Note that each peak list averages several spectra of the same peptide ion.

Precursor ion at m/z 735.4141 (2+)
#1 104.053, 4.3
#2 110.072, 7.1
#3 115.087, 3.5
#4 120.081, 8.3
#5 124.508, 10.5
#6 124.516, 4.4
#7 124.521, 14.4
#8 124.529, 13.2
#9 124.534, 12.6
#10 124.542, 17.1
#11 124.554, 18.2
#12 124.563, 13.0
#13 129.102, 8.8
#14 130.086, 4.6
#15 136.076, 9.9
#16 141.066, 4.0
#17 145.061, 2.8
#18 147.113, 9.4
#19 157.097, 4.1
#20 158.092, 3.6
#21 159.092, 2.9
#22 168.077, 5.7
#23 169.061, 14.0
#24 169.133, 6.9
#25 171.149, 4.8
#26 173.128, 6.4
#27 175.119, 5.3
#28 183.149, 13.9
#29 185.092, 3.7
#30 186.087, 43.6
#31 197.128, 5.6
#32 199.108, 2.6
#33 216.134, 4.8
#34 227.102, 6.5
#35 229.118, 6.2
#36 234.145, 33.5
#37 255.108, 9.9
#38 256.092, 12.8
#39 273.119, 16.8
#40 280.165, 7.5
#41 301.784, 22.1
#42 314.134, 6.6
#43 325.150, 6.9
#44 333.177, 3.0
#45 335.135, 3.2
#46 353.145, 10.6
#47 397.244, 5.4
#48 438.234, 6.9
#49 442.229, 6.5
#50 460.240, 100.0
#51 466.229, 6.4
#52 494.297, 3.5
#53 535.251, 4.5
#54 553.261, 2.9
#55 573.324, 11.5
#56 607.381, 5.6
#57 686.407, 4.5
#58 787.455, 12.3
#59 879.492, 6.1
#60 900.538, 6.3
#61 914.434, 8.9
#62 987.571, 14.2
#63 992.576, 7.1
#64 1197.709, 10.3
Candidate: QGSPLSLTLIPESK
Estimated probability: 0.99
Other contenders: none
PTMs: none | Monoisotopic mass: 1468.8137 Da | Taxon: Escherichia coli
Fragment ions:
| m/z | ion |
|---|---|
| 129.102 | y1-H2O |
| 130.086 | y1-NH3 |
| 145.061 | internal GS |
| 147.113 | y1 |
| 157.097 | internal SP-CO |
| 158.092 | a2 |
| 168.077 | b2-H2O |
| 169.061 | b2-NH3 |
| 185.092 | internal SP |
| 186.087 | b2 |
| 199.108 | internal PE-CO |
| 216.134 | y2-H2O |
| 227.102 | internal PE |
| 234.145 | y2 |
| 255.108 | b3-H2O |
| 256.092 | b3-NH3 |
| 273.119 | b3 |
| 314.134 | internal PES |
| 353.145 | b4-NH3 |
| 442.229 | y4-H2O |
| 460.240 | y4 |
| 466.229 | b5-NH3 |
| 553.261 | b6-NH3 |
| 573.324 | y5 |
| 686.407 | y6 |
| 787.455 | y7 |
| 879.492 | b9-H2O |
| 900.538 | y8 |
| 987.571 | y9 |
| 992.576 | b10-H2O |
| 1197.709 | y11 |

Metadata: The sample analysed here came from Escherichia coli. Fragmentation method: HCD.